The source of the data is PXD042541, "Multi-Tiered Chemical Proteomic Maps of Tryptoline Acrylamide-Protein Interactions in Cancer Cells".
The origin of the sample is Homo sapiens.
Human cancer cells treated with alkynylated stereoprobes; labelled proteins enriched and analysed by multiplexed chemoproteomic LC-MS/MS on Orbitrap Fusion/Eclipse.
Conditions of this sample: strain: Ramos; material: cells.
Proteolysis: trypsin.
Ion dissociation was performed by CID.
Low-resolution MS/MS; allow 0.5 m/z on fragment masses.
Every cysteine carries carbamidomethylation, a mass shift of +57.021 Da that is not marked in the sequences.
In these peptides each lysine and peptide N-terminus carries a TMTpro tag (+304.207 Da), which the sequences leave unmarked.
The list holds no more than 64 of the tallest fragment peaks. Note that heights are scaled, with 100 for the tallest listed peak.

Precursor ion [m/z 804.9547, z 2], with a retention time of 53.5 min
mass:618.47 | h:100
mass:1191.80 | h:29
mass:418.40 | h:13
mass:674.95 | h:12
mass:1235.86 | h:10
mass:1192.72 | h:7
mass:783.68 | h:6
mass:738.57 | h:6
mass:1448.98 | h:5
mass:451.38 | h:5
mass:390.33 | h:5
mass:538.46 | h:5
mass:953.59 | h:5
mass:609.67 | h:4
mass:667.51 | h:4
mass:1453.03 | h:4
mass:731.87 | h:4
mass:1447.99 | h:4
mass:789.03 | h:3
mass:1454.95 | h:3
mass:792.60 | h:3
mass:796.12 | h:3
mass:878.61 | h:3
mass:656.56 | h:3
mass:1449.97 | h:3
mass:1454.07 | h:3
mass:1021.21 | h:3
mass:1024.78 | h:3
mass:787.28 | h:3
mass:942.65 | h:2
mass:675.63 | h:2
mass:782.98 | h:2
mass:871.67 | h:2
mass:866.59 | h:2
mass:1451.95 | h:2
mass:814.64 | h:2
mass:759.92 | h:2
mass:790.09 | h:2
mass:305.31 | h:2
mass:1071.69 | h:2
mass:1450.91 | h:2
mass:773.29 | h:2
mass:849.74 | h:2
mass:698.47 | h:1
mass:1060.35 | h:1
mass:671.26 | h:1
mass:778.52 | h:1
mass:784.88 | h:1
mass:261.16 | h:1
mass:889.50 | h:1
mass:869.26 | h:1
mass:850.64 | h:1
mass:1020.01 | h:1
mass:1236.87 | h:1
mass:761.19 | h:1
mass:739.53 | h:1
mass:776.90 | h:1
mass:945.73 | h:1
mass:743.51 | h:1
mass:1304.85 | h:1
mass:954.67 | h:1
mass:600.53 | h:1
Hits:
* LPSETIQTYPR [85%]
Formula: C66[13C]7H118N16[15N]2O22
Calculated monoisotopic mass: 1607.8844 Da
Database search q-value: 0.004
Protein match: Lysine-rich coiled-coil protein 1 (KRCC1, Q9NPI7)
Protein positions: 63-73
Organism: Homo sapiens
Neutral mass: 1607.895 Da
Order not shown by the fragments: P2-E4, T5-I6, Q7-R11
Fragment matches: 878.61 -> y7+, 1191.80 -> y10+, 418.40 -> b1+, 945.73 -> b6+, 814.64 -> b5-H2O+, 390.33 -> a1+, 796.12 -> p-H2O++, 1192.72 -> y10+ M+1